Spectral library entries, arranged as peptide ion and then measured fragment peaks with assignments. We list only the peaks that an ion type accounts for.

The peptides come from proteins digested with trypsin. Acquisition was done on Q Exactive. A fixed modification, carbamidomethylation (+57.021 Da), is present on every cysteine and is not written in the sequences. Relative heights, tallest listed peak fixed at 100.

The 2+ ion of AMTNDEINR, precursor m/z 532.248
102.056	5	imm(E)
104.054	25	imm(M)
112.087	5	imm(R-NH3)
158.093	4	y1-NH3
175.090	86	a2
175.119	45	y1
198.087	5	internal TN-H2O
203.085	30	b2
216.098	6	internal TN
230.077	4	internal ND
245.076	4	internal DE
272.136	17	y2-NH3
289.163	23	y2
331.124	11	internal TND
341.109	3	internal NDE-H2O
359.120	6	internal NDE
385.218	4	y3-NH3
402.247	35	y3
460.167	5	internal TNDE
513.278	6	y4-H2O
646.317	44	y5
743.334	12	y6-NH3
760.361	52	y6
844.382	13	y7-NH3
861.408	100	y7
Assignment confidence: near certain

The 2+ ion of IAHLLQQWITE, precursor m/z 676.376
110.071	33	imm(H)
148.060	22	y1
159.092	100	imm(W)
215.139	11	internal IT
249.108	67	y2
251.151	18	internal HL
322.189	70	b3
435.271	27	b4
548.359	14	b5
Assignment confidence: near certain

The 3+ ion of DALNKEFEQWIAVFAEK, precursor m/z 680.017
101.071	11	imm(Q)
102.055	15	imm(E)
120.082	78	imm(F)
129.103	29	y1-H2O
130.087	10	y1-NH3
147.113	16	y1
159.077	30	a2
159.092	100	imm(W)
187.072	23	b2
258.145	18	y2-H2O
276.156	15	y2
318.182	17	internal AVF
347.194	24	y3
389.220	7	internal AVFA
494.263	33	y4
593.328	10	y5
671.336	8	b6
777.440	56	y7
963.537	6	y8
1057.504	5	b9-H2O
1075.504	6	b9
Assignment confidence: near certain

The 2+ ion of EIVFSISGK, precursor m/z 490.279
102.056	19	a1
120.081	80	imm(F)
129.103	59	y1-H2O
130.087	17	y1-NH3
147.113	29	y1
186.124	6	y2-H2O
204.135	27	y2
215.140	100	a2
225.124	4	b2-H2O
243.134	21	b2
258.145	4	internal ISG
291.167	75	y3
316.168	16	internal VFS-H2O
334.176	11	internal VFS
404.249	13	y4
638.353	41	y6
737.416	12	y7
Assignment confidence: near certain

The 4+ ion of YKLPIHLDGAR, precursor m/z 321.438
110.072	100	imm(H)
112.088	2	imm(R-NH3)
136.076	52	imm(Y)
158.093	13	y1-NH3
173.056	2	internal DG
175.120	34	y1
183.150	23	internal LP-CO
211.145	2	internal LP
223.156	16	internal IH-CO
246.156	8	y2
251.151	24	internal IH
275.140	4	b2-NH3
292.166	13	b2
303.178	59	y3
325.672	9	y6-H2O^2
348.204	6	internal PIH
366.177	2	internal HLD
401.178	2	y4-NH3
405.248	14	b3
418.206	26	y4
423.200	2	internal HLDG
513.278	7	y5-H2O
531.291	48	y5
650.337	3	y6-H2O
668.351	88	y6
781.433	3	y7
Assignment confidence: near certain